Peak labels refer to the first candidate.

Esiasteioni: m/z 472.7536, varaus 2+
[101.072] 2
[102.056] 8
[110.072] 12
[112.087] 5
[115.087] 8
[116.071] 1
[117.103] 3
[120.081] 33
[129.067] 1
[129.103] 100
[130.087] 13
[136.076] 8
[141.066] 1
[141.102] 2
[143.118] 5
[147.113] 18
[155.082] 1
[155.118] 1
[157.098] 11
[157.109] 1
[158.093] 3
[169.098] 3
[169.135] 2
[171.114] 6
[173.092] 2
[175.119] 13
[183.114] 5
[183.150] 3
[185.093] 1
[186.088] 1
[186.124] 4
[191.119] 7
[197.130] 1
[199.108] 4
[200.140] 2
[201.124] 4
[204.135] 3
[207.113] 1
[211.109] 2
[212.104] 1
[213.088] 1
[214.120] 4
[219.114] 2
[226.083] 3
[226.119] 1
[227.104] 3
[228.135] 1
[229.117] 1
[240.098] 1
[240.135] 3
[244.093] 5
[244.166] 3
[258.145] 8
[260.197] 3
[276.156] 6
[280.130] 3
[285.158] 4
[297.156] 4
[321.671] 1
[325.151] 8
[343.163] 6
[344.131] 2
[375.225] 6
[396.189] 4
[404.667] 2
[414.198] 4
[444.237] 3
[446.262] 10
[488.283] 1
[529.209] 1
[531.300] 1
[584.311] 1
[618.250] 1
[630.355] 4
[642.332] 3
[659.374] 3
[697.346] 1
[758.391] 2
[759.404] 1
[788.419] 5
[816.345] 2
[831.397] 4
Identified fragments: 147.113 = y(1) +K; 276.156 = y(2) +E; 375.225 = y(3) +V; 446.262 = y(4) +A; 659.374 = y(6) +NV; 788.419 = y(7) +E; 157.098 = b(2) +GV; 130.087 = y(1)-NH3; 129.103 = a(2); 258.145 = a(3); 143.118 = internal VA-CO; 171.114 = internal VA; 186.124 = internal NV-CO; 201.124 = internal VE-CO; 211.109 = internal VE-H2O; 214.120 = internal NV; 226.083 = internal EN-H2O; 229.117 = internal VE; 244.093 = internal EN; 285.158 = internal NVA; 325.151 = internal VEN-H2O; 343.163 = internal VEN; 414.198 = internal ENVA; 102.056 = imm(E)
Best candidate: GVENVAVEK
P(correct): 0.99
Other possibilities: n/a
Modified residues: none
Elemental formula: C40H69N11O15
Monoisotopic mass: 943.4975 Da
Precursor error: -5.1 ppm
Bond coverage: 6 of 8
Protein: Vacuolar protein sorting-associated protein 29 (NCU01822, Q7RWC0)
Position in protein: 199-207
Taxon: Neurospora crassa
Neutral mass: 943.493 Da

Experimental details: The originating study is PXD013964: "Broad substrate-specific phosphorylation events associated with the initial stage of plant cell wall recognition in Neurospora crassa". The sample was prepared from Neurospora crassa. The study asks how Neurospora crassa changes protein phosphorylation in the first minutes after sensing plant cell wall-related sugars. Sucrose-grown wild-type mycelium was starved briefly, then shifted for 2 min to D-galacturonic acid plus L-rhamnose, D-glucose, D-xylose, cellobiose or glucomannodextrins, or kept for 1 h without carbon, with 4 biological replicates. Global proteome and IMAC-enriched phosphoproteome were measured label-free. Recorded for this sample: strain: FGSC 2489; genotype: wild type; medium: Vogel's salts, pre-grown on 2% sucrose; treatment: cellobiose; dose: 0.5%; time: 2 minute. Peptides were produced with trypsin as the protease. Tandem mass spectra were obtained on Q Exactive.